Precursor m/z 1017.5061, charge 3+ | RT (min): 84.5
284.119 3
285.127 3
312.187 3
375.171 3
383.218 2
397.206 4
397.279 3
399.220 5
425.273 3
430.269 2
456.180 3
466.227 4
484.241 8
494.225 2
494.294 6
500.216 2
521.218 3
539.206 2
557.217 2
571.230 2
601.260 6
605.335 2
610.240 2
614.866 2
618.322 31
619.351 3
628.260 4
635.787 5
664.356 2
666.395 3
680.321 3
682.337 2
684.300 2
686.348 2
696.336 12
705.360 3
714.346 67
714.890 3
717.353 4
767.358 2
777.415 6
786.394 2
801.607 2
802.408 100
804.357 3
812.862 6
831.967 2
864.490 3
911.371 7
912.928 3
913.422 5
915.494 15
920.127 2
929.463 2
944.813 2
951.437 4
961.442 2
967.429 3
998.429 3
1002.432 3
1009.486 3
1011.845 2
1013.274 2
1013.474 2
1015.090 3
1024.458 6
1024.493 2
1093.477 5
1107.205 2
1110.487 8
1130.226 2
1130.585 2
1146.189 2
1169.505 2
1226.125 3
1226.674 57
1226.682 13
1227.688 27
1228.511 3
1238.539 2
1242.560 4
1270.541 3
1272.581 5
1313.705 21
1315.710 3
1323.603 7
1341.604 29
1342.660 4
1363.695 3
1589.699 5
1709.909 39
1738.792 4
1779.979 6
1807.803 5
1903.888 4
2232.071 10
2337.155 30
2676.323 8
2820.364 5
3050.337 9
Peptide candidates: {"TIC[Carbamidomethyl]PELPNEDTAPADLSPITLPSPPNYK": "fairly confident, 90%"}
Modifications: carbamidomethylation on C3 | Chemical formula: C135H212N32O46S | Monoisotopic mass: 3049.4954 Da | Precursor error: +0.3 ppm | Backbone bonds with an ion: 12 of 27 | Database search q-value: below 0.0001
Fragment matches:
| m/z | ion |
|---|---|
| 618.322 | y5 |
| 705.360 | y6 |
| 802.408 | y7 |
| 915.494 | y8 |
| 1226.674 | y11 |
| 1313.705 | y12 |
| 1709.909 | y16 |
| 2337.155 | y22 |
| 2676.323 | y25 |
| 375.171 | b3 |
| 601.260 | b5 |
| 714.346 | b6 |
| 1169.505 | b10 |
| 1270.541 | b11 |
| 1341.604 | b12 |
| 605.335 | y11-17^2+ |
| 696.336 | b6-18 |
| 1323.603 | b12-18 |
| 1807.803 | b17-17 |
| 1903.888 | b18-18 |
| 2232.071 | b21-17 |
| 686.348 | a6 |
| 1242.560 | a11 |
| 1011.845 | precursor-17^3+ |
| 397.206 | int. PADL |
| 399.220 | int. SPIT |
| 425.273 | int. PITL |
| 484.241 | int. PADLS |
| 500.216 | int. IC[Carbamidomethyl]PE |
| 557.217 | int. PNEDT |
| 628.260 | int. PNEDTA |
| 680.321 | int. PELPNE |
| 1227.688 | y11 isotope |

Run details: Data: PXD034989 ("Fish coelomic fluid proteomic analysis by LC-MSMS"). Digested with trypsin. MS instrument: timsTOF Pro.